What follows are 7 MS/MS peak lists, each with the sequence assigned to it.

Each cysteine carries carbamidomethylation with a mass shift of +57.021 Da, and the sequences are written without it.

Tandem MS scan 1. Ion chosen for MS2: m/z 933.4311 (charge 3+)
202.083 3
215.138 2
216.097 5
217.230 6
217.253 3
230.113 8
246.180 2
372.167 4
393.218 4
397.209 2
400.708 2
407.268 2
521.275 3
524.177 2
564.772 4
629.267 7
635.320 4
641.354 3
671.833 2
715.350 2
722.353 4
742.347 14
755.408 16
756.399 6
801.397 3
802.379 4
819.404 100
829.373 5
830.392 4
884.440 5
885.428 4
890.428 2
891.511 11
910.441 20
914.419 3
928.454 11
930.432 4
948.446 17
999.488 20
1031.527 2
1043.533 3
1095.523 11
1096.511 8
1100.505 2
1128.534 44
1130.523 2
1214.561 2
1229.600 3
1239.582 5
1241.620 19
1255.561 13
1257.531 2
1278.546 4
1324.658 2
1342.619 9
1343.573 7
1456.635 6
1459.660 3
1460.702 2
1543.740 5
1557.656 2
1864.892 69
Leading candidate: AYHEQLSVAEITNSCFEPSNQM[+15.9949]VK
Estimated confidence: confident
Other contenders: none in contention
PTMs: oxidation on M22; Mass error: +1.0 ppm; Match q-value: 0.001
Annotation:
202.083 internal NS
215.138 internal IT
216.097 internal TN
246.180 y2
372.167 b3
393.218 y3
521.275 y4
564.772 b10++
629.267 b5
635.320 y5
671.833 b12++
722.353 y6
742.347 b6
755.408 y7-CH4SO
801.397 y7-H2O
802.379 y7-NH3
819.404 y7
829.373 b7
910.441 b8-H2O
928.454 b8
930.432 y8-H2O
948.446 y8
999.488 b9
1095.523 y9
1128.534 b10
1241.620 b11
1255.561 y10
1324.658 b12-H2O
1456.635 y12
1543.740 b14
1557.656 y13

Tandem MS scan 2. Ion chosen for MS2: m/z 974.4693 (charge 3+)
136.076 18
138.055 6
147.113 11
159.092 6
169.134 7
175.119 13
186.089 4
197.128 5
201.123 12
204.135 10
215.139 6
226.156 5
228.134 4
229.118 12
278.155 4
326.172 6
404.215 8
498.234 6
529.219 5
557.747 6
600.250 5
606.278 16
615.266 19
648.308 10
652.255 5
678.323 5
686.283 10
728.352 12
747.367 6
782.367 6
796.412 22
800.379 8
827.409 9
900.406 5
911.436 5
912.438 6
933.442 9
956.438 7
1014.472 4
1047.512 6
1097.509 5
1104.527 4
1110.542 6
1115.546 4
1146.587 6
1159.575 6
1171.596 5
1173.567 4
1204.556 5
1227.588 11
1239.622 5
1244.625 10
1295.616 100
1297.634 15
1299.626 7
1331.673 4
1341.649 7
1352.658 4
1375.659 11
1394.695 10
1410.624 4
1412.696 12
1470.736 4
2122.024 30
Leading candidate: VENGEGTIPVESSDIVPTWDGIQHGER
Estimated confidence: probable
Other contenders: none in contention
PTMs: none; Mass error: +0.7 ppm; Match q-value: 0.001
Annotation:
159.092 imm. W
169.134 internal PV-CO
175.119 y1
197.128 internal PV
201.123 a2
215.139 internal TI
229.118 b2
326.172 internal PVE
498.234 y4
529.219 b5
615.266 internal PVESSD
648.308 y11++
782.367 b8-H2O
796.412 y7
800.379 b8
911.436 y8
912.438 y8 isotope
1097.509 y9
1159.575 y21-H2O++
1295.616 y11
1299.626 b13
1394.695 y12
2122.024 y19

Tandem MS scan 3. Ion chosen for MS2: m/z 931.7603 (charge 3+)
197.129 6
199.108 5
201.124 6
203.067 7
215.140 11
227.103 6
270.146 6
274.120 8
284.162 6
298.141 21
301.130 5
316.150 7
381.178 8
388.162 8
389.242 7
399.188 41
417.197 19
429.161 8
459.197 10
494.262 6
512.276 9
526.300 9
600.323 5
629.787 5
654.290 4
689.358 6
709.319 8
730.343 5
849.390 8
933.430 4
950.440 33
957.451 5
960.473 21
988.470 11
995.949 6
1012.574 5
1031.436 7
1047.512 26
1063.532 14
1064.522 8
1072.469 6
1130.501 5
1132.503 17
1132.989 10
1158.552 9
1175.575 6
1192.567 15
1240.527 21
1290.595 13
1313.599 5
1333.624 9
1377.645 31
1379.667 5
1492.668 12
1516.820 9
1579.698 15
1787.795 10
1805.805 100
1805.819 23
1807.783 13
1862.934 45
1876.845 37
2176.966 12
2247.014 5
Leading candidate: DSITLSWNAPESDGGAEITCYHLEK
Estimated confidence: confident
Other contenders: none in contention
PTMs: only the fixed ones; Mass error: -0.3 ppm; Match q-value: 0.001
Annotation:
197.129 internal IT-H2O
199.108 internal PE-CO
201.124 internal SI
203.067 b2
215.140 internal IT
227.103 internal PE
274.120 internal SW
298.141 b3-H2O
301.130 internal WN
316.150 b3
388.162 internal SWN
389.242 y3
399.188 b4-H2O
417.197 b4
429.161 internal PESD
459.197 internal SWNA
512.276 b5-H2O
526.300 y4
689.358 y5
849.390 y6
933.430 y7-NH3
950.440 y7
960.473 a9
988.470 b9
995.949 y18++
1063.532 y8
1132.503 y20++
1192.567 y9
1377.645 y12
1492.668 y13
1579.698 y14
1787.795 y16-H2O
1805.805 y16
1876.845 y17
2176.966 y19

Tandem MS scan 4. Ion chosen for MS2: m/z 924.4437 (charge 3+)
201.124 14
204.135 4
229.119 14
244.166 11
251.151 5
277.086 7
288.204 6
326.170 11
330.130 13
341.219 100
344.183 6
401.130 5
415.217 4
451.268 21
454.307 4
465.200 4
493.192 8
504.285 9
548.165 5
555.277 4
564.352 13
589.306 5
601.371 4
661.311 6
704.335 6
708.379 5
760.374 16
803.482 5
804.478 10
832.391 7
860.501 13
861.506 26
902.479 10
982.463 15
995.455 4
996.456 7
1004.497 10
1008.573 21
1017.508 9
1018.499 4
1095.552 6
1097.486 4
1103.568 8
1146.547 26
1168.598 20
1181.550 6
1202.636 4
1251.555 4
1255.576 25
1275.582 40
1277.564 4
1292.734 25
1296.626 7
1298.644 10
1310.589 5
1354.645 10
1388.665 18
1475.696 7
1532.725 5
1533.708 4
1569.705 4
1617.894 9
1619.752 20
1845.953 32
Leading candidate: RGAFNDVPFVVGTTEQETDFGPPYK
Estimated confidence: probable
Other contenders: none in contention
PTMs: none; Mass error: -5.3 ppm; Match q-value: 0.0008
Annotation:
415.217 b4-NH3
504.285 y4
661.311 b6
708.379 y6
760.374 b7
1004.497 b9
1103.568 b10
1181.550 y10
1202.636 b11
1310.589 y11
1569.705 y14

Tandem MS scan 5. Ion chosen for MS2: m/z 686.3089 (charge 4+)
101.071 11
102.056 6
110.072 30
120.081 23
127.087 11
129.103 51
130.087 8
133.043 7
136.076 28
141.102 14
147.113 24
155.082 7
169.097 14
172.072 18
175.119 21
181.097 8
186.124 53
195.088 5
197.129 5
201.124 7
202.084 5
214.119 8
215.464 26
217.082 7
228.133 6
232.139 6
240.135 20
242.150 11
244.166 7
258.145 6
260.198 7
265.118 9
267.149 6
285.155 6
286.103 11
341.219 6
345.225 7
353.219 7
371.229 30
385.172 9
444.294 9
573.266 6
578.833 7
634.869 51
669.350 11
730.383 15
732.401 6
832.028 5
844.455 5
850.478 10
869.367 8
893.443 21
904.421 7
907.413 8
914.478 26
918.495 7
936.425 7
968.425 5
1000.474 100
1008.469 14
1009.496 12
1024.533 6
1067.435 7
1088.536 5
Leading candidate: NVQTYEHVDDHTTGHDYGNDVVAR
Estimated confidence: probable
Other contenders: none in contention
PTMs: none; Mass error: -0.0 ppm; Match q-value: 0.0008
Annotation:
101.071 imm. Q
102.056 imm. E
110.072 imm. H
136.076 imm. Y
175.119 y1
186.124 a2
214.119 b2
345.225 y3
444.294 y4
573.266 y10++
730.383 y7
893.443 y8
1008.469 y9

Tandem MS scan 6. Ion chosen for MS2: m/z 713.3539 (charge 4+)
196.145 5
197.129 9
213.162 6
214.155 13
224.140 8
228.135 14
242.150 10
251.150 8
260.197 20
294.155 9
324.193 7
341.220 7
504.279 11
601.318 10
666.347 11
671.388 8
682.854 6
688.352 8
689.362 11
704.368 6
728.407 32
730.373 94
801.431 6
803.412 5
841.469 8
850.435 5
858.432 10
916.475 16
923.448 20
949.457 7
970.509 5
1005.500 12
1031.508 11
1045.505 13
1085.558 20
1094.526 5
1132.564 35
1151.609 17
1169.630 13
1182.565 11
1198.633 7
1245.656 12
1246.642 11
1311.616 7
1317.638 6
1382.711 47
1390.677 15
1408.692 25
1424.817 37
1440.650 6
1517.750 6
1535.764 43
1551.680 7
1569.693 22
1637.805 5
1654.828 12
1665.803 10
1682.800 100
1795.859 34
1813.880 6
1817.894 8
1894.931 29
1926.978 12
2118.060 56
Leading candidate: KPVVGQCSVHSLNEFYFQPESLER
Estimated confidence: probable
Other contenders: none in contention
PTMs: only the fixed ones; Mass error: +2.0 ppm; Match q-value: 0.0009
Annotation:
504.279 y4
730.373 y6
858.432 y7
923.448 b16++
1005.500 y8
1517.750 b14-H2O
1535.764 b14
1665.803 b15-NH3

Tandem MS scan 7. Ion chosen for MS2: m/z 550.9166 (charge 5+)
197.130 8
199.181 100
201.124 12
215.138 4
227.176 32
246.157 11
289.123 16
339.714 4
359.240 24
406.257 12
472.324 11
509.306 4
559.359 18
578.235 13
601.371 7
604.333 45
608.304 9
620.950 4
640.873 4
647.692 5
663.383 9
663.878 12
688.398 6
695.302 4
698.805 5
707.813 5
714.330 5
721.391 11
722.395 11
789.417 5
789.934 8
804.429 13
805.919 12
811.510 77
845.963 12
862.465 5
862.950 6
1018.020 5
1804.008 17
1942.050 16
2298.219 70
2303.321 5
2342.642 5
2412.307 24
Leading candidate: LIIIDEIHLLHDDRGPVLESLIAR
Estimated confidence: confident
Other contenders: none in contention
PTMs: none; Mass error: -0.9 ppm; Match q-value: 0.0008
Annotation:
197.130 internal PV
199.181 a2
201.124 internal SL
227.176 b2
246.157 y2
359.240 y3
472.324 y4
559.359 y5
647.692 y17+++
663.383 y12++
688.398 y6
789.417 y14++
804.429 y21+++
845.963 y15++
1804.008 y16
2298.219 y20

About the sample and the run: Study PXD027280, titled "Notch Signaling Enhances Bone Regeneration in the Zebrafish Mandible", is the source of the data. Sample from Danio rerio. enzyme=trypsin. The instrument used was Q Exactive HF. Note that fragments of known charge are reported as if singly charged.